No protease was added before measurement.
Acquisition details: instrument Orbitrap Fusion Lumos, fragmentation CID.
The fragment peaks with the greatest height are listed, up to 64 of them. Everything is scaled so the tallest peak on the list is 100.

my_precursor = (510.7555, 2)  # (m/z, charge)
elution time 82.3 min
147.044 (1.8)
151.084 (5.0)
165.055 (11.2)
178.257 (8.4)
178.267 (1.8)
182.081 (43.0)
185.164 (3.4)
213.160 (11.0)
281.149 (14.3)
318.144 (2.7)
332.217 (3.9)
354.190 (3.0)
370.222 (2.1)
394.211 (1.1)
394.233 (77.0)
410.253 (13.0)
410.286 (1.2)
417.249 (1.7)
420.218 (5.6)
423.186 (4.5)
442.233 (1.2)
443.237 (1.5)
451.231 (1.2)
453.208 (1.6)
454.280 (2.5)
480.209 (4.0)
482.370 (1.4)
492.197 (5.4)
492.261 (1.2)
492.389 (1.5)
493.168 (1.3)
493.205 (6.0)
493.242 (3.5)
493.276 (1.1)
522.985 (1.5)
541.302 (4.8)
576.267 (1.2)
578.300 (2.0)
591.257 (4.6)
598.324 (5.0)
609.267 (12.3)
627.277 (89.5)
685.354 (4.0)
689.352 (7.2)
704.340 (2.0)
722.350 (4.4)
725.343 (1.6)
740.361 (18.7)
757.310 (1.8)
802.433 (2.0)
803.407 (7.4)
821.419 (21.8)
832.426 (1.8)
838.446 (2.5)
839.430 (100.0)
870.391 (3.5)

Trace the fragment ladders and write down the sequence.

In neutral form, the 2+ precursor at m/z 510.7555 has a mass of 1019.496 Da.

y ladder from the C-terminus, baseline water + proton = 19.018:
y1 182.081: +163.063 = Y
y2 281.149: +99.068 = V
y3 394.233: +113.084 = L/I
y4 541.302: +147.069 = F
y5 598.324: +57.022 = G
y6 685.354: +87.030 = S
y7 832.426: +147.072 = F
Final y -> MH+: 188.08 = a gap, perhaps G + M, or S + T

We read the b series from the N-terminus, starting from a proton (1.007):
b(n) 423.186: +422.179 = an unresolved gap
b(n) 480.209: +57.023 = G
b(n) 627.277: +147.068 = F
b(n) 740.361: +113.084 = L/I
b(n) 839.430: +99.069 = V
What is left from the last b ion to MH+ less water: 163.06 = Y

From these steps alone: <188.08>FSGFLVY. I and L are not distinguished.

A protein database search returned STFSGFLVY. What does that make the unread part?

188.08 = ST (calculated 188.080)
Total: 1019.496 Da calculated, 1019.496 Da from the precursor.

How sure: near certain
Labelled peaks:
ion	m/z
y1	182.081
int LV-28	185.164
int LV	213.160
y2	281.149
b3-18	318.144
y3	394.233
int GFLV	417.249
b4	423.186
b5	480.209
y4	541.302
y5	598.324
b6-18	609.267
b6	627.277
y6	685.354
b7-18	722.350
b7	740.361
b8-18	821.419
y7	832.426
b8	839.430